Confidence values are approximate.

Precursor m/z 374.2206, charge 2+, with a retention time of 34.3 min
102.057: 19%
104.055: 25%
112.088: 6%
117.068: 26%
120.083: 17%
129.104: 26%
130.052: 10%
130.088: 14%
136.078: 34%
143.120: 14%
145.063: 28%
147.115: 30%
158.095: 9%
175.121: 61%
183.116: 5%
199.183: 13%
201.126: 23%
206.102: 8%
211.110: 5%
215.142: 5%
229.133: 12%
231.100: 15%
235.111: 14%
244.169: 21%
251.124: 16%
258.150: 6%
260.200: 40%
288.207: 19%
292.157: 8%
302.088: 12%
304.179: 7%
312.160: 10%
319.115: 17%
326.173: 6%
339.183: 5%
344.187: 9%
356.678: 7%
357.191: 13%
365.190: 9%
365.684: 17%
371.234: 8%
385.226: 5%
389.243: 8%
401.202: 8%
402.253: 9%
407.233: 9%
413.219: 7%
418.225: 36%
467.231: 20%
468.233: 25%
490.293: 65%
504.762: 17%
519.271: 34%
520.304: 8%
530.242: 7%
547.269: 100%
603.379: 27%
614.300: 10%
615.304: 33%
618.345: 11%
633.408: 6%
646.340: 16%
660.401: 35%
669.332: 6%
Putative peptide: SGLTELK
Match confidence: 0.99
Matched intensity: 30%; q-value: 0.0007; Observed mass: 746.427 Da
Peak assignments:
immonium E	102.06
a2	117.07
y1-H2O	129.10
y1-NH3	130.09
b2	145.06
y1	147.12
b3	258.15
y2	260.20
internal LTE-H2O	326.17
internal LTE	344.19
y3-H2O	371.23
y3	389.24
y4	490.29
y5	603.38
y6	660.40

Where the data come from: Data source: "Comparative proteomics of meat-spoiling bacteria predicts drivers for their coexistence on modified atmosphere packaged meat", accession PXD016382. Sample conditions: material: bacterial cells; medium: meat simulation medium; time: exponential growth phase. The digest was prepared with trypsin. For these measurements the instrument was Q Exactive HF-X and fragmentation was done by HCD.